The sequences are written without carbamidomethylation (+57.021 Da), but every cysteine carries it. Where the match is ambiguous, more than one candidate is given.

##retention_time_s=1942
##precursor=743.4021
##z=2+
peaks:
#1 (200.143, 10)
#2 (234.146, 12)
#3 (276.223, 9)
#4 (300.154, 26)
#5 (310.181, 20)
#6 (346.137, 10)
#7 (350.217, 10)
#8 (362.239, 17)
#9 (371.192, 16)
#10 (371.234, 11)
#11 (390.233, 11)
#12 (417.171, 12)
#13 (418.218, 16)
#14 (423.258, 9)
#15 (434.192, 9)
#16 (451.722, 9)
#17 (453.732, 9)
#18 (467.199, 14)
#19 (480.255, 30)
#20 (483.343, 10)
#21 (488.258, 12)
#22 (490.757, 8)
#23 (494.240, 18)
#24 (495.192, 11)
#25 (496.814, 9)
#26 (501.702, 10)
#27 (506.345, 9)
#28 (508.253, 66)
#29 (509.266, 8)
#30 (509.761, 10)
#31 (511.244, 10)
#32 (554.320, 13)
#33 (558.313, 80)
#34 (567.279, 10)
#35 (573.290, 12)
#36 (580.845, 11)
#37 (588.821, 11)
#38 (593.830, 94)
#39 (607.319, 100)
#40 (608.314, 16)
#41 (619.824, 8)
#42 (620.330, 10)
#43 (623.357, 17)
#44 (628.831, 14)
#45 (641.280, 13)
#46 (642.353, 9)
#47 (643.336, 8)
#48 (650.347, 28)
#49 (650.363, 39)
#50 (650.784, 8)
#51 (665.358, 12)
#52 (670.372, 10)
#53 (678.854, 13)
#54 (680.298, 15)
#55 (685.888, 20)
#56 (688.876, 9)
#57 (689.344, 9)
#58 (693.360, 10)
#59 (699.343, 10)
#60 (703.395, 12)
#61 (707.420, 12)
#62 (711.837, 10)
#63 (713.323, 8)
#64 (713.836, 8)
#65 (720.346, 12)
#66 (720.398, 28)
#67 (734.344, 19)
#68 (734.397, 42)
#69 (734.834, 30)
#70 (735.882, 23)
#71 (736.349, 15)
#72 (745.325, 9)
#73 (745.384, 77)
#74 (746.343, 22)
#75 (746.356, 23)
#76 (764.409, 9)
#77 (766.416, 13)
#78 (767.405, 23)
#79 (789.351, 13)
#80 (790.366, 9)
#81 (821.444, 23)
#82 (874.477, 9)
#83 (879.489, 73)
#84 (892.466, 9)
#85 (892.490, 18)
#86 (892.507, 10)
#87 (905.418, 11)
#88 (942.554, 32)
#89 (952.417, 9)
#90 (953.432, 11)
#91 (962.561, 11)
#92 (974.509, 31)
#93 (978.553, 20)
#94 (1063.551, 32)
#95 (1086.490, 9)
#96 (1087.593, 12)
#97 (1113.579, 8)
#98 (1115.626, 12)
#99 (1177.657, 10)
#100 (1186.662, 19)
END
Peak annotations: y2 +YK 310.181, y3 +L 423.258, y6 +AGN 665.358, y7 +T 766.416, y8 +I 879.489, y9 +V 978.553, y10 +H 1115.626, y10 2+ 558.313, y11 +A 1186.662, y11 2+ 593.830, y12 2+ +L 650.363, y13 2+ +A 685.888, b3 +DAL 300.154, b4 +A 371.192, b5 +H 508.253, b6 +V 607.319, b7 +I 720.398, b8 +T 821.444, b9 +A 892.490, b11 +GN 1063.551, b12 2+ +L 588.821, b9-H2O 874.477, a5 480.255, precursor-H2O 2+ 734.397, internal HVI 350.217
Top candidate: DALAHVITAGNLYK
Certainty: very high
Calculated monoisotopic mass: 1484.7987 Da
Cleavages seen: 11 of 13
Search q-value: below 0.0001
Measured neutral mass: 1484.790 Da
Order not fixed by the main ion series: G10-N11, Y13-K14

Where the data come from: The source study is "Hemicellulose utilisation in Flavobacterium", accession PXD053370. Derived from Flavobacterium sp. F52. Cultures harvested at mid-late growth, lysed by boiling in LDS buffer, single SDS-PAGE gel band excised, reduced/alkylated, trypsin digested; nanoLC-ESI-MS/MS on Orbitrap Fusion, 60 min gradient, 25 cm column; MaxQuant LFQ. Recorded for this sample: strain: DSM2064 (UW101); material: whole cells; medium: minimal A medium with glucose. Digestion: trypsin. Instrument used: Orbitrap Fusion.